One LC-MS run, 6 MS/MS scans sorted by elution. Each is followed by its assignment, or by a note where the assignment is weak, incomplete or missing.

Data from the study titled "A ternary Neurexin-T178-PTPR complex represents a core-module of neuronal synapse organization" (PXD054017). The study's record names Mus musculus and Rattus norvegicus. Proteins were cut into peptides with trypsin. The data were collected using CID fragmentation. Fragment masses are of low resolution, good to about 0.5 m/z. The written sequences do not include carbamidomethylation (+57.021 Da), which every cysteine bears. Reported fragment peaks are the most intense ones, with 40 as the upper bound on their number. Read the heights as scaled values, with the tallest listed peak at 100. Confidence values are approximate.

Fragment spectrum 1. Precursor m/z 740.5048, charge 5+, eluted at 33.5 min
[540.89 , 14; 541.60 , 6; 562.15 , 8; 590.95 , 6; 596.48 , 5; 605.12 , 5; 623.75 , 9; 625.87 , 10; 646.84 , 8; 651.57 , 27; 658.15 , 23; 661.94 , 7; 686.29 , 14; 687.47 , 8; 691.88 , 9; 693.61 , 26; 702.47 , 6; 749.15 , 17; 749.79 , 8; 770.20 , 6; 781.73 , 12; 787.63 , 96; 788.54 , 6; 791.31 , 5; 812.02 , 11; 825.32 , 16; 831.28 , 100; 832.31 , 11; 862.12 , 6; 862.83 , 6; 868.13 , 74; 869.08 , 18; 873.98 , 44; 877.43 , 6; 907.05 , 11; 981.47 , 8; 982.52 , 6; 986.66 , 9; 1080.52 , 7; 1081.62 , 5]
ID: KNMYSGGENVQMN(deam)GDTPHDGGHGGGGHGDCEELQR
Match confidence: 55%
Alternative assignments: KN(deam)MYSGGENVQMNGDTPHDGGHGGGGHGDCEELQR (confidence 10%); KNMYSGGEN(deam)VQMNGDTPHDGGHGGGGHGDCEELQR (confidence 10%); KNMYSGGENVQ(deam)MNGDTPHDGGHGGGGHGDCEELQR (confidence 5%); something unlisted (confidence 20%)
Peak identities (best match): b10++ at 540.89, y18+++ at 625.87, y19+++ or y12++ at 658.15, y20+++ at 691.88, y22+++ at 749.15, y23+++ at 787.63, y16++ at 812.02, y24+++ at 831.28, y25+++ at 873.98, y26+++ at 907.05, b9+ or b18++ at 981.47, y19++ at 986.66, b10+ at 1080.52, b10+ 13C at 1081.62

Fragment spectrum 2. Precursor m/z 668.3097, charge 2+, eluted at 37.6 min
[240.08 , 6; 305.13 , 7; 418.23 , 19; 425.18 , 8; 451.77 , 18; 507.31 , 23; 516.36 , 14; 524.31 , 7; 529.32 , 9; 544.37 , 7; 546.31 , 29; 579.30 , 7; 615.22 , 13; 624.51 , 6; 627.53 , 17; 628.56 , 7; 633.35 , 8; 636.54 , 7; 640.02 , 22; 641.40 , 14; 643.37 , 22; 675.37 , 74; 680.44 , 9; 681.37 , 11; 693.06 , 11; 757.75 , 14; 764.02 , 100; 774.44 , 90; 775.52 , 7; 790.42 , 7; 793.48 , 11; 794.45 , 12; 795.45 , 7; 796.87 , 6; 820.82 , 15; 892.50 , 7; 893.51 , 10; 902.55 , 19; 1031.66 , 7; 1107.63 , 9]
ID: (fo)-FEEKVEQGGER
Match confidence: 85%
Alternative assignments: something unlisted (confidence 15%)
Calculated mass: 1334.6103 Da
Explained intensity: 52%
Order not shown by the fragments: F1-E2, G8-R11
Peak identities: b2+ at 305.13, y4+ at 418.23, y8++ at 451.77, y9-H2O++ at 507.31, y9++ at 516.36, y5-NH3+ at 529.32, b4-H2O+ at 544.37, y5+ at 546.31, a5+ at 633.35, b5-H2O+ at 643.37, y6+ at 675.37, y7+ at 774.44, y7+ 13C at 775.52, b6+ at 790.42, y8+ at 902.55, y9+ at 1031.66

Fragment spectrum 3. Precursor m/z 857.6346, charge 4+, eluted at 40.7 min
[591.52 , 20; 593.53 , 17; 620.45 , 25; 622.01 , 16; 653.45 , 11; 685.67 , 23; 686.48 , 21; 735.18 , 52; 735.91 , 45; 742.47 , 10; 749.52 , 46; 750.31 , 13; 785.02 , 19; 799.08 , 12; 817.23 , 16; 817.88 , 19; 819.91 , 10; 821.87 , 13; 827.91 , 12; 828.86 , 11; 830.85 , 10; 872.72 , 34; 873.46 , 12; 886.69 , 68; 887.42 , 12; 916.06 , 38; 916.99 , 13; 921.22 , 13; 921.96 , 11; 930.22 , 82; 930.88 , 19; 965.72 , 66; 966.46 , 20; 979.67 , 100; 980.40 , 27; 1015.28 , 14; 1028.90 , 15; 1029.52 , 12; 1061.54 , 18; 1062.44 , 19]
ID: unassigned

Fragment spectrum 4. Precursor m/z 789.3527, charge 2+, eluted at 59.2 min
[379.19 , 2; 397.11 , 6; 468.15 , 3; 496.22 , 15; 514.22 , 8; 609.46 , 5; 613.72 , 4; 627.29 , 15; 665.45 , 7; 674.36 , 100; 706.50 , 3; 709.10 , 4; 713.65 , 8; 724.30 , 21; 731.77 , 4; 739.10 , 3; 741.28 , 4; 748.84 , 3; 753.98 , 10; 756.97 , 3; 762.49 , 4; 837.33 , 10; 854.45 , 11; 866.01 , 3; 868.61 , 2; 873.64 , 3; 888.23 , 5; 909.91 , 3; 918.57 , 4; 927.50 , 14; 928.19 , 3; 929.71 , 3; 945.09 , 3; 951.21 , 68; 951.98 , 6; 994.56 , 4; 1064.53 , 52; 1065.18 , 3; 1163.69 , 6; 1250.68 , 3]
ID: DDPSVINIS(fo)DEMSK
Match confidence: 50%
Alternative assignments: DDPSVINISDEMS(fo)K (confidence 35%); something unlisted (confidence 15%)
Peak identities (best match): b4-H2O+ at 397.11, b5-H2O+ at 496.22, b5+ at 514.22, b6+ at 627.29, y12++ at 674.36, y6+ at 724.30, y13++ at 731.77, b7+ at 741.28, y7+ at 837.33, b8+ at 854.45, y8+ at 951.21, y9+ at 1064.53, y10+ at 1163.69, y11+ at 1250.68

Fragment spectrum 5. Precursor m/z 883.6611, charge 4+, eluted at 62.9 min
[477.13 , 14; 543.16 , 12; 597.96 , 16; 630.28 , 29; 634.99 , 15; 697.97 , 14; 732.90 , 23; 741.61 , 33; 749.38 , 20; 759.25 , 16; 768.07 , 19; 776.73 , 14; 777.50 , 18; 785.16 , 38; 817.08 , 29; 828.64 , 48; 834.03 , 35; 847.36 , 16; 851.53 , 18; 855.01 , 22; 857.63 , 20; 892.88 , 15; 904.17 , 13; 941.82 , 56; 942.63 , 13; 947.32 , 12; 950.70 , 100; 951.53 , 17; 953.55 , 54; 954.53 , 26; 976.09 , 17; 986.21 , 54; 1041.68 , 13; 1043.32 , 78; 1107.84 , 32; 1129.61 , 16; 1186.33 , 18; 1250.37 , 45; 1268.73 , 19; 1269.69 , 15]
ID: ISENYSDKS(ph)DVENADESSSSILKPLISPAAER
Match confidence: 30%
Alternative assignments: ISENYS(ph)DKSDVENADESSSSILKPLISPAAER (confidence 25%); IS(ph)ENYSDKSDVENADESSSSILKPLISPAAER (confidence 25%); something unlisted (confidence 20%)
Peak identities (best match): y5+ at 543.16, y11++ at 597.96, y6+ at 630.28, y13++ at 697.97, y14++ at 741.61, b14-H3PO4++ at 768.07, y15++ at 785.16, b14++ at 817.08, y16++ at 828.64, y17++ or b24+++ at 892.88, y18++ at 950.70, y9+ at 953.55, y9+ 13C at 954.53, y27+++ at 976.09, y19++ at 986.21, y20++ at 1043.32, y21++ at 1107.84

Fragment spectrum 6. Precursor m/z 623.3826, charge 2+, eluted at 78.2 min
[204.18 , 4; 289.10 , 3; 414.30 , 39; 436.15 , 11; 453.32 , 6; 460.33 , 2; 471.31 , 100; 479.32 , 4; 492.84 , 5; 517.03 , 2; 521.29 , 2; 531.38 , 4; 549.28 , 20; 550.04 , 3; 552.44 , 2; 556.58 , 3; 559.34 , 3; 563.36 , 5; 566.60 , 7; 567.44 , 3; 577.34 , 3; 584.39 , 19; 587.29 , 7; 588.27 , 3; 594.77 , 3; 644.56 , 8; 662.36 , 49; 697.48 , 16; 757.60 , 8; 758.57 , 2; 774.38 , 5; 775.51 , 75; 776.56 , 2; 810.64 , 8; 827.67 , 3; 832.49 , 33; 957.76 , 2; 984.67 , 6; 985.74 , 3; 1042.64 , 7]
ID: (fo)-FLFILLGPLGK
Match confidence: 90%
Alternative assignments: none
Calculated mass: 1244.7533 Da
Explained intensity: 85%
Order not shown by the fragments: F1-L2, P8-L9, G10-K11
Peak identities: y2+ at 204.18, b2+ at 289.10, y4+ at 414.30, b3+ at 436.15, y5-H2O+ at 453.32, y5+ at 471.31, y9++ at 479.32, a4+ at 521.29, b4-H2O+ at 531.38, b4+ at 549.28, y6+ at 584.39, b5+ at 662.36, y7+ at 697.48, b6-H2O+ at 757.60, b6-H2O+ 13C at 758.57, b6+ at 775.51, b6+ 13C at 776.56, y8+ at 810.64, b7+ at 832.49, y9+ at 957.76, b9+ at 1042.64